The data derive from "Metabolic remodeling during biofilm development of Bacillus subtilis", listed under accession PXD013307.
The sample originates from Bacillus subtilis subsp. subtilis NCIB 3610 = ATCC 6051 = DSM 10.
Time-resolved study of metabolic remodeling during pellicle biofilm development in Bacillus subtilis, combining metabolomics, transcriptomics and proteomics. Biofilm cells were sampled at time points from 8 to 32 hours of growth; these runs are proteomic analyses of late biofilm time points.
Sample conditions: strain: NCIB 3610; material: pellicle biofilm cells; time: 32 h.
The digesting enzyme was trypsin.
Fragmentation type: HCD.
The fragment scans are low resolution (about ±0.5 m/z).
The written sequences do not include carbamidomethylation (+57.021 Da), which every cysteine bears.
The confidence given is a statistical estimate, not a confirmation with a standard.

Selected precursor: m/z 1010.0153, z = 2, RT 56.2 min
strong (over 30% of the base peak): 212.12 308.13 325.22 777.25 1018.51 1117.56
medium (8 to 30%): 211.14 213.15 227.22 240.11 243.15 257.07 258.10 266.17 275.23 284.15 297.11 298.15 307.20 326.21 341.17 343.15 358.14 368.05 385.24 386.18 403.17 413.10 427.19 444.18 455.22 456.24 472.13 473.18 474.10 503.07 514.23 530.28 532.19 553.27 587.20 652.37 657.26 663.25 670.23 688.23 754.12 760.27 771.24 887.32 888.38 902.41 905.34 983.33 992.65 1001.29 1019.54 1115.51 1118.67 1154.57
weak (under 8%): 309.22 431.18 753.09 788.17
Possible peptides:
* NPLFDTTLVLQNMEQQK (99%)
Mods: none
Chemical formula: C88H143N23O29S
Matched intensity: 63%
Backbone bonds with an ion: 13 of 16
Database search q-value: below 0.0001
Protein: Plipastatin synthase subunit D (ppsD, P94459)
Taxon: Bacillus subtilis
Neutral mass: 2018.016 Da
Residues the ladder does not order: N1-P2, T7-L8, Q16-K17
Fragment ions:
m/z 275.23: y2+ +QK
m/z 403.17: y3+ +Q
m/z 532.19: y4+ +E
m/z 663.25: y5+ +M
m/z 777.25: y6+ +N
m/z 905.34: y7+ +Q
m/z 1018.51: y8+ +L
m/z 1117.56: y9+ +V
m/z 212.12: b2+ +NP
m/z 325.22: b3+ +L
m/z 472.13: b4+ +F
m/z 587.20: b5+ +D
m/z 688.23: b6+ +T
m/z 902.41: b8+ +TL
m/z 257.07: y2-H2O+
m/z 258.10: y2-NH3+
m/z 385.24: y3-H2O+
m/z 514.23: y4-H2O+
m/z 760.27: y6-NH3+
m/z 887.32: y7-H2O+
m/z 307.20: b3-H2O+
m/z 308.13: b3-NH3+
m/z 455.22: b4-NH3+
m/z 670.23: b6-H2O+
m/z 771.24: b7-H2O+
m/z 297.11: a3+
m/z 444.18: a4+
m/z 1019.54: y8+ iso1
m/z 1118.67: y9+ iso1